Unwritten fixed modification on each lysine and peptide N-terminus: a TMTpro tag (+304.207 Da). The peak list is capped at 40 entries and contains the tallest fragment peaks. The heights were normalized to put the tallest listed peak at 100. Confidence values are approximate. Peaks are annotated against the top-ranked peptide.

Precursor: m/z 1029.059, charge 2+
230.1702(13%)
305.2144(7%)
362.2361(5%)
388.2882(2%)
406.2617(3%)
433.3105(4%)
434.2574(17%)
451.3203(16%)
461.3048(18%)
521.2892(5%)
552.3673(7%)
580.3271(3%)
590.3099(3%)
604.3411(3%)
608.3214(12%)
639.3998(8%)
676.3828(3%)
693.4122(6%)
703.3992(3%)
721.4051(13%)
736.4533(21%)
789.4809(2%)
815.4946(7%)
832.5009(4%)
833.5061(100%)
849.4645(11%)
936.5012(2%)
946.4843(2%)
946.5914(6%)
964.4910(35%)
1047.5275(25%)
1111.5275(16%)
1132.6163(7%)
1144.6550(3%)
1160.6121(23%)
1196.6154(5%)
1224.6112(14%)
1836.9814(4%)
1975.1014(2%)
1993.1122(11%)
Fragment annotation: {"833.51": "y5", "964.49": "b6", "1047.53": "b7-CH4SO", "1160.61": "b8-CH4SO", "736.45": "y4", "434.26": "b1", "451.32": "y1", "1111.53": "b7", "1224.61": "b8", "721.41": "b4", "608.32": "b3", "849.46": "b5", "639.40": "y3", "552.37": "y2", "305.21": "whole tag", "815.49": "y5-H2O", "693.41": "a4", "946.59": "y6", "521.29": "b2", "1196.62": "a8", "433.31": "y1-H2O", "406.26": "a1", "590.31": "b3-H2O", "703.40": "b4-H2O", "580.33": "a3", "1144.66": "y8-CH4SO", "936.50": "a6", "946.48": "b6-H2O"}
Best hit: ESSLQDM(+15.99)LPPSTK
How sure: very strong, 99%
Mods: oxidation on M7; Formula: C76[13C]14H151N17[15N]4O30S; Share of listed intensity explained: 84%; Cleavages seen: 12 of 12; Observed mass: 2056.103 Da

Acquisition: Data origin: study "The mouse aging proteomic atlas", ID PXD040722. Material from Mus musculus was analysed. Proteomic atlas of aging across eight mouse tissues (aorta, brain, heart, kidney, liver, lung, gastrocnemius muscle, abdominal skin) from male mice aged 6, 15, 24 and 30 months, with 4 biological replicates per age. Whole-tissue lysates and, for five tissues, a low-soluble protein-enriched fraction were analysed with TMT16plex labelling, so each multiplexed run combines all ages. Enzymatic digestion was performed using trypsin. MS instrument: Orbitrap Fusion Lumos.